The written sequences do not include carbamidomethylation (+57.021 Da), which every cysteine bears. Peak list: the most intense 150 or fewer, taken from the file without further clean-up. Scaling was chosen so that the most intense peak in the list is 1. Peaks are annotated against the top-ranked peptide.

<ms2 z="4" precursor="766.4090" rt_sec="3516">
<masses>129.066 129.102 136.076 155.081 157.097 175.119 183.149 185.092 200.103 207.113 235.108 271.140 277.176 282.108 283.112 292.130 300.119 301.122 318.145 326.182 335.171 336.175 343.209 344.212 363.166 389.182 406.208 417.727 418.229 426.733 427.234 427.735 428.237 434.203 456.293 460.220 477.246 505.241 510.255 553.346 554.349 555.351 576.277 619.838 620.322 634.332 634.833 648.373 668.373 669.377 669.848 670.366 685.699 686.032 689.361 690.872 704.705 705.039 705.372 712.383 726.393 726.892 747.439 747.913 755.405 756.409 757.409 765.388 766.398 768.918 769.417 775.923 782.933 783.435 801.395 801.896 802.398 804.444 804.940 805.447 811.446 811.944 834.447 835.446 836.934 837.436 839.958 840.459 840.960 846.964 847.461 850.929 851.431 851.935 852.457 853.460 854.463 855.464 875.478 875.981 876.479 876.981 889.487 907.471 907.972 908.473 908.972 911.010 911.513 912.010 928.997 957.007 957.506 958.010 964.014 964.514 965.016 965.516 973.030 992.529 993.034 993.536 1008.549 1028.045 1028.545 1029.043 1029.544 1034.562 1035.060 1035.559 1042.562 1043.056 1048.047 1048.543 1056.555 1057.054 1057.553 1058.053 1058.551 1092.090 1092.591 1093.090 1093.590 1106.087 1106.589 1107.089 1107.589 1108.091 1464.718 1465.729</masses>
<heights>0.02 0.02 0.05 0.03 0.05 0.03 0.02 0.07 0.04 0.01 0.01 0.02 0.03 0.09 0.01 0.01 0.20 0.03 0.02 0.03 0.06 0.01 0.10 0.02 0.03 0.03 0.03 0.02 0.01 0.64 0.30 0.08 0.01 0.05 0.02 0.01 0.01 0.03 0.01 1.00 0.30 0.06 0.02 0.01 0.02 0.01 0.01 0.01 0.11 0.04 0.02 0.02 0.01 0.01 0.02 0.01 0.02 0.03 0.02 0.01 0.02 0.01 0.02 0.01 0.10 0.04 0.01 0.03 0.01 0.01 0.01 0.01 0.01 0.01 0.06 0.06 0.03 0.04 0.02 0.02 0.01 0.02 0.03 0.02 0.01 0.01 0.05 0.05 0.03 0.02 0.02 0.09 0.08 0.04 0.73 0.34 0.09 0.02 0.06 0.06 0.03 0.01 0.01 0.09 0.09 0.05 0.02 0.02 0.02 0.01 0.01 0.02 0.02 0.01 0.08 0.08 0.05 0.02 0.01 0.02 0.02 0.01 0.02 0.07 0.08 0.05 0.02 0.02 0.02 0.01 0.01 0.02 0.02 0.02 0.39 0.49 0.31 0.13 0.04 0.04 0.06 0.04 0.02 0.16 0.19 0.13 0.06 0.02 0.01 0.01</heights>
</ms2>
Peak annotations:
- 175.119: y1 +R
- 343.209: y3 +PA
- 456.293: y4 +L
- 553.346: y5 +P
- 277.176: y5^2+
- 668.373: y6 +D
- 755.405: y7 +S
- 852.457: y8 +P
- 426.733: y8^2+
- 1008.549: y10 +GV
- 129.066: b2 +AG
- 200.103: b3 +A
- 363.166: b4 +Y
- 434.203: b5 +A
- 505.241: b6 +A
- 576.277: b7 +A
- 689.361: b8 +L
- 1464.718: b15
- 801.395: b16^2+ +H
- 850.929: b17^2+ +V
- 907.471: b18^2+ +L
- 964.014: b19^2+ +L
- 1028.045: b20^2+ +Q
- 685.699: b20^3+
- 1056.555: b21^2+ +G
- 704.705: b21^3+
- 1106.087: b22^2+ +V
- 326.182: y3-NH3
- 834.447: y8-H2O
- 417.727: y8-H2O^2+
- 1048.047: b21-NH3^2+
- 335.171: a4
- 406.208: a5
- 477.246: a6
- 129.102: int. GV-CO
- 157.097: int. GV
- 185.092: int. PS
- 207.113: int. AY-CO
- 235.108: int. AY
- 282.108: int. PSD-H2O
- 292.130: int. GAY
- 300.119: int. PSD
- 510.255: int. PSDPL
- 136.076: Imm-Y
- 283.112: int. PSD-H2O iso1
- 301.122: int. PSD iso1
- 336.175: a4 iso1
- 344.212: y3 iso1
- 418.229: y8-H2O^2+ iso1
- 427.234: y8^2+ iso1
- 427.735: y8^2+ iso2
- 428.237: y8^2+ iso3
- 554.349: y5 iso1
- 555.351: y5 iso2
- 669.377: y6 iso1
- 686.032: b20^3+ iso1
- 705.039: b21^3+ iso1
- 705.372: b21^3+ iso2
- 756.409: y7 iso1
- 757.409: y7 iso2
- 801.896: b16^2+ iso1
- 802.398: b16^2+ iso2
- 835.446: y8-H2O iso1
- 851.431: b17^2+ iso1
- 851.935: b17^2+ iso2
- 853.460: y8 iso1
- 854.463: y8 iso2
- 855.464: y8 iso3
- 907.972: b18^2+ iso1
- 908.473: b18^2+ iso2
- 908.972: b18^2+ iso3
- 964.514: b19^2+ iso1
- 965.016: b19^2+ iso2
- 965.516: b19^2+ iso3
- 1028.545: b20^2+ iso1
- 1029.043: b20^2+ iso2
- 1029.544: b20^2+ iso3
- 1048.543: b21-NH3^2+ iso1
- 1057.054: b21^2+ iso1
- 1057.553: b21^2+ iso2
- 1058.053: b21^2+ iso3
- 1106.589: b22^2+ iso1
- 1107.089: b22^2+ iso2
- 1107.589: b22^2+ iso3
- 1465.729: b15 iso1
Top hit: AGAYAAALQGYRDGVHVLLQGVPSDPLPAR
Probability correct: 99%
Mods: none; Elemental formula: C137H216N40O40; Monoisotopic mass: 3061.6098 Da; Explained intensity: 86%; Backbone bonds with an ion: 21 of 29; Residues the ladder does not order: A1-G2, Q9-V15, P28-A29

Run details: Derived from Homo sapiens. Protein cleavage by trypsin. Fragment ions were generated by HCD.